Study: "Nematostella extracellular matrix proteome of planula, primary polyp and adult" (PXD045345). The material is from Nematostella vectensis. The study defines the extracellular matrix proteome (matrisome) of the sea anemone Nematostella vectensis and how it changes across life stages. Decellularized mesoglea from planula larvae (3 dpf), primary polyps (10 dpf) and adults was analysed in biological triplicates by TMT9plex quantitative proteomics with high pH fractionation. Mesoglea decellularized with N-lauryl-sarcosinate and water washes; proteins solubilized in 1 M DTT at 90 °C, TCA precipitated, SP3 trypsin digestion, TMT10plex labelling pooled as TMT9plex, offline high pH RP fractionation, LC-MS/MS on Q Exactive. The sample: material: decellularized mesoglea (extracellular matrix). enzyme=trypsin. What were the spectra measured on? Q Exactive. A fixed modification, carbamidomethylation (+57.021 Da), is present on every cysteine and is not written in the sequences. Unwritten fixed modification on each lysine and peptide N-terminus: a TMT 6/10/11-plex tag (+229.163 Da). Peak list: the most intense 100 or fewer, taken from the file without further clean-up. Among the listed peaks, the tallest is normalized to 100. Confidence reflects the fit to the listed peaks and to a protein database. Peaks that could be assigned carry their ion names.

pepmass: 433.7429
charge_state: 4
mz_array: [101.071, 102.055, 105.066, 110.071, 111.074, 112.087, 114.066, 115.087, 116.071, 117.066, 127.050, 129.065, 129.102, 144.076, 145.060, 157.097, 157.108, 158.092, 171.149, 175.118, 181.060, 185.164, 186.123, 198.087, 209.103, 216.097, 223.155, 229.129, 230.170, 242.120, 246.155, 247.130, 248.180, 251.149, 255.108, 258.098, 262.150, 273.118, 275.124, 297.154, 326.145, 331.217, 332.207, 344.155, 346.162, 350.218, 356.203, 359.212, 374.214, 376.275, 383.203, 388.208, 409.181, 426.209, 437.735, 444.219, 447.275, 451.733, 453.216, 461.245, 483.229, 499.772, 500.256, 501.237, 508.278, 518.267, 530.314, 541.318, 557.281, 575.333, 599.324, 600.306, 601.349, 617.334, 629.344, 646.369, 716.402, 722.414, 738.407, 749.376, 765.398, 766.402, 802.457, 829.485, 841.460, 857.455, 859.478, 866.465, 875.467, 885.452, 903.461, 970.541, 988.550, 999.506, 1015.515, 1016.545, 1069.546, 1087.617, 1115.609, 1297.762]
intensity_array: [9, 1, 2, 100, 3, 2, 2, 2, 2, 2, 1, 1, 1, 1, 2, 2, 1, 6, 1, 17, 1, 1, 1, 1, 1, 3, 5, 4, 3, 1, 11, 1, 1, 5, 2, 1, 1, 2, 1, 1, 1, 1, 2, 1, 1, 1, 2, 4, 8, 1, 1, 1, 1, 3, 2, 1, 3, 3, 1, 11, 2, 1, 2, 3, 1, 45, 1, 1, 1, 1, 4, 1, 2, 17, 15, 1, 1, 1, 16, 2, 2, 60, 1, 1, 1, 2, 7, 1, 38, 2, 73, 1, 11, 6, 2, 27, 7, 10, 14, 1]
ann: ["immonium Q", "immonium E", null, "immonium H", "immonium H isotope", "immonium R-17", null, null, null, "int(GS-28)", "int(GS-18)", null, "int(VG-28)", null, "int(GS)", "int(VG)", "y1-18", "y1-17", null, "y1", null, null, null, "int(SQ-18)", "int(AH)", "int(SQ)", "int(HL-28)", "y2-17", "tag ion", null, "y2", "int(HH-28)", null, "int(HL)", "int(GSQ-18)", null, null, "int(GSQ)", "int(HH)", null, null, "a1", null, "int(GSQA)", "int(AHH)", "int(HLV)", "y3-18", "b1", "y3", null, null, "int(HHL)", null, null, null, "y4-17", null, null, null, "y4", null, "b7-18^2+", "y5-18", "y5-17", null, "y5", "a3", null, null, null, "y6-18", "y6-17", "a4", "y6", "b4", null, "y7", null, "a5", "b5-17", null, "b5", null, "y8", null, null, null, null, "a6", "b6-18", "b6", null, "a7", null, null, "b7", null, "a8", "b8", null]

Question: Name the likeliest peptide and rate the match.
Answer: EAQAHHLVVGSQAR (99%)

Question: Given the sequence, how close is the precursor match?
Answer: The m/z calculates to 433.7418, so the error is +2.6 ppm.